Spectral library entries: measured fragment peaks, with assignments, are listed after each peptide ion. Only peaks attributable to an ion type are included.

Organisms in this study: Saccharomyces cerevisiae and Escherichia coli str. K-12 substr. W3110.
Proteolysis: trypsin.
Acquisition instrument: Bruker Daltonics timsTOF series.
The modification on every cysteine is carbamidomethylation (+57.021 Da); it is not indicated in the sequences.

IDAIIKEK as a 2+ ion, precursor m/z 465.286
- (816.48 100) (y7)
- (404.25 61) (y3)
- (517.33 58) (y4)
- (276.15 38) (y2)
- (300.15 37) (b3)
- (799.46 29) (y7-NH3)
- (258.14 19) (y2-H2O)
- (701.45 17) (y6)
- (630.42 17) (y5)
- (371.23 11) (int(IKE))
- (386.24 9) (y3-H2O)
- (229.12 7) (b2)
- (499.33 7) (y4-H2O)
- (298.21 6) (int(AII))
- (201.12 5) (a2)
- (798.47 5) (y7-H2O)
Conf.: very high